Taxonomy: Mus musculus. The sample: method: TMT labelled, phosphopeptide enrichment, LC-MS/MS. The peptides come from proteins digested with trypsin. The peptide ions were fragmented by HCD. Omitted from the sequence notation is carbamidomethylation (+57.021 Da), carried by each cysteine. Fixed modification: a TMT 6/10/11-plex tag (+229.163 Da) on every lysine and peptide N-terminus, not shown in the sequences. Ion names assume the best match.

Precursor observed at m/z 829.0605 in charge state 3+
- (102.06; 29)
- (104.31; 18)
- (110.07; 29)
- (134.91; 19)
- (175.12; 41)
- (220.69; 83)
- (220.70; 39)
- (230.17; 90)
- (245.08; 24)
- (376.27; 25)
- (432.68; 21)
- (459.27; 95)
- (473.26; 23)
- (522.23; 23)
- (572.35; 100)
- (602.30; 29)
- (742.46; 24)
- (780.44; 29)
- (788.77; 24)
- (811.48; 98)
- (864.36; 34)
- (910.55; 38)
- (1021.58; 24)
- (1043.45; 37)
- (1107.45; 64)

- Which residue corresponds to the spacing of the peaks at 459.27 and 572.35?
  Difference 113.08, in line with leucine or isoleucine (L/I) (residue mass 113.08).

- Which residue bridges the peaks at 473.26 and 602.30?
  Delta = 129.04; match: glutamate (E) (residue mass 129.04).

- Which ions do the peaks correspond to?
    175.12 y1
  459.27 y4
  572.35 y5
  742.46 y7
  473.26 b2
  602.30 b3
  864.36 b5
  1107.45 b7
  811.48 y8-98
  910.55 y9-98
  1043.45 b7-64
  245.08 internal DE
  102.06 imm E
  230.17 intact tag

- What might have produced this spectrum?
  {"ENEM[Oxidation]DENLEQVS[Phospho]GIIGNLR": 0.99}